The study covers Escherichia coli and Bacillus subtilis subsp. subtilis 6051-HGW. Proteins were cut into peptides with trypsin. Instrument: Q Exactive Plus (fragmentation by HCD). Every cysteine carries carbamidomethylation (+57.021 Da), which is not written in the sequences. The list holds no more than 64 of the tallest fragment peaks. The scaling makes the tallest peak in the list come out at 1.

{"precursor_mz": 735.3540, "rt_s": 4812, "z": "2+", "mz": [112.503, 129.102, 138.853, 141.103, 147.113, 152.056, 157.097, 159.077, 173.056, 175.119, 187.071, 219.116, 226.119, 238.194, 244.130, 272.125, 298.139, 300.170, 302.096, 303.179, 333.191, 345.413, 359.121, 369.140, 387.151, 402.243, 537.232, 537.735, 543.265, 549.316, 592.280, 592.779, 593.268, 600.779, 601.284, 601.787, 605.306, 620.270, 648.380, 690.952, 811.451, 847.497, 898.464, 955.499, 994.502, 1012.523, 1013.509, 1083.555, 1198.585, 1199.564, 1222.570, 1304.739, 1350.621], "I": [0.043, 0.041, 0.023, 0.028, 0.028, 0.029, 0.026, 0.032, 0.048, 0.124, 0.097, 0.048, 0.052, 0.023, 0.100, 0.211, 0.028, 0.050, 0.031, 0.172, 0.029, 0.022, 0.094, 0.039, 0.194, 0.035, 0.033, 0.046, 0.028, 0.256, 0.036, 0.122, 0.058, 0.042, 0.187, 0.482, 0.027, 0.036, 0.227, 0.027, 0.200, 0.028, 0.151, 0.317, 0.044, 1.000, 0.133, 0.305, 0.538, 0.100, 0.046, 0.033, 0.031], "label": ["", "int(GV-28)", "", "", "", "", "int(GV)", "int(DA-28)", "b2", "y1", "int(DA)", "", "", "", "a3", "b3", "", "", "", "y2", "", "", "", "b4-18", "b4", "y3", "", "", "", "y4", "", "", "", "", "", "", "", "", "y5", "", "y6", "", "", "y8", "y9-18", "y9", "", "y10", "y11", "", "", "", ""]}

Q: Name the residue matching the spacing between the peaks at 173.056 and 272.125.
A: Gap: 99.069 | Match: valine (V) | Residue mass: 99.068

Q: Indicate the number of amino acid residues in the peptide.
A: 14 residues in total.

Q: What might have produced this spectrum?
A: DGVDAGGSYVFVQR [0.99]